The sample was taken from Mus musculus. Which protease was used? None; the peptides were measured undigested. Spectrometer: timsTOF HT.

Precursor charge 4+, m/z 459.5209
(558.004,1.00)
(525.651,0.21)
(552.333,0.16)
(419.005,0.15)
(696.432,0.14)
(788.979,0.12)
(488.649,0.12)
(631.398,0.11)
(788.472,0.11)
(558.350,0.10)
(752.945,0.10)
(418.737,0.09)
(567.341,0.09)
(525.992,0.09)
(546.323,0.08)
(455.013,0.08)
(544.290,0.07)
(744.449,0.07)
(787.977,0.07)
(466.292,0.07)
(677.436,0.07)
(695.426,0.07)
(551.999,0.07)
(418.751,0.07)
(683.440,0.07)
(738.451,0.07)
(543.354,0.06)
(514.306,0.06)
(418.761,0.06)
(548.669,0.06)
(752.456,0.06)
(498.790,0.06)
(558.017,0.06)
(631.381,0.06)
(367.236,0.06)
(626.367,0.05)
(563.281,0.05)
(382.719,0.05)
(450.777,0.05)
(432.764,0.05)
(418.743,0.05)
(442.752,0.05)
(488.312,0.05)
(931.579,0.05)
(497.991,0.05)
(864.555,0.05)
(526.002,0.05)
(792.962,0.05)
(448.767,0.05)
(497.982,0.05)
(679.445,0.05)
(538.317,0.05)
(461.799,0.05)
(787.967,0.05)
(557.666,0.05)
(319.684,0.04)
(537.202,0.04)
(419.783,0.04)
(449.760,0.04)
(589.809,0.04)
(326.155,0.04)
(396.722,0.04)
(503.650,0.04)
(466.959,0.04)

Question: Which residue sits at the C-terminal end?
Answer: Tyrosine (Y)

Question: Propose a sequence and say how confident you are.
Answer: YPANKKSPSGKLRLLY 99%

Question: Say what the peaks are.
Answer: 418.751 = y15⁴⁺; 455.013 = precursor-H2O⁴⁺; 466.292 = y8-H2O²⁺; 514.306 = b14³⁺; 525.651 = y14³⁺; 551.999 = b15³⁺; 558.004 = y15³⁺; 567.341 = y10²⁺; 626.367 = PANKKS internal; 631.381 = y11²⁺; 677.436 = y5; 695.426 = y12²⁺; 752.456 = y13²⁺; 787.977 = y14²⁺; 788.472 = y14²⁺+i; 788.979 = y14²⁺+2i; 931.579 = y8-H2O